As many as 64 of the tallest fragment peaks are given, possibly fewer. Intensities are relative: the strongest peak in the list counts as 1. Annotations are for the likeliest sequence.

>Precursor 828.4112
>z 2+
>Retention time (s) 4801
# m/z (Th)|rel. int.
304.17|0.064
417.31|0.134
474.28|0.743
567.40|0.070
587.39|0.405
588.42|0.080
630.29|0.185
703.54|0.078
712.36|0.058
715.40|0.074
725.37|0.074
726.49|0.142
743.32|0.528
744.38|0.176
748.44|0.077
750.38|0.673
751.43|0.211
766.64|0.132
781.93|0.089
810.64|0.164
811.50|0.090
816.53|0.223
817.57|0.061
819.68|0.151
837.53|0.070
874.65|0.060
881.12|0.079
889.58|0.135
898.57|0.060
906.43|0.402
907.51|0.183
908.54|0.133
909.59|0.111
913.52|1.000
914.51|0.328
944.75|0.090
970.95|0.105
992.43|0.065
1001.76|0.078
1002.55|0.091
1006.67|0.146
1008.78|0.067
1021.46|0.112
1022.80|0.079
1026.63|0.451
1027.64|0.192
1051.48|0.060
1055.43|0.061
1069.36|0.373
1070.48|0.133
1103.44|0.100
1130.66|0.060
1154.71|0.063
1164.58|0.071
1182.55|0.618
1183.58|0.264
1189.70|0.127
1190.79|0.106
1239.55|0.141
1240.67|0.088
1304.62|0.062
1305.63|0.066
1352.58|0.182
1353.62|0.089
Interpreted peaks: 304.17 [y2+ +ER] | 417.31 [y3+ +I] | 474.28 [y4+ +G] | 587.39 [y5+ +L] | 750.38 [y6+ +Y] | 913.52 [y7+ +Y] | 1026.63 [y8+ +L] | 1189.70 [y9+ +Y] | 1304.62 [y10+ +D] | 726.49 [y11++ +F] | 630.29 [b5+] | 743.32 [b6+ +L] | 906.43 [b7+ +Y] | 1069.36 [b8+ +Y] | 1182.55 [b9+ +L] | 1239.55 [b10+ +G] | 1352.58 [b11+ +I] | 725.37 [b6-H2O+] | 1051.48 [b8-H2O+] | 1164.58 [b9-H2O+] | 715.40 [a6+] | 819.68 [p-H2O++] | 588.42 [y5+ 13C] | 744.38 [b6+ 13C] | 751.43 [y6+ 13C] | 907.51 [b7+ 13C] | 914.51 [y7+ 13C] | 1027.64 [y8+ 13C] | 1070.48 [b8+ 13C] | 1183.58 [b9+ 13C] | 1190.79 [y9+ 13C] | 1240.67 [b10+ 13C] | 1353.62 [b11+ 13C]
Peptide: GFFDYLYYLGIER - 0.99
Molecular formula: C82H110N16O21
Monoisotopic mass: 1654.8031 Da
Precursor mass error: +2.8 ppm
Matched intensity: 75%
Bond coverage: 10 of 12
Protein match: SseB protein N-terminal domain-containing protein (SAMN02745229_03530, A0A1M6DHJ7)
Location: 197-209
Residues the ladder does not order: G1-F2, E12-R13

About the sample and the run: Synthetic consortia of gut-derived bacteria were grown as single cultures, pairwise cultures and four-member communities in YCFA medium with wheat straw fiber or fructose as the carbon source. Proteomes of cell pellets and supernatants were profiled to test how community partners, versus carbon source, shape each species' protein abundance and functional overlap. Experimental condition: medium: YCFA medium. Digestion of the proteins employed trypsin. Peptide fragmentation: CID. The fragment scans are low resolution (about ±0.5 m/z).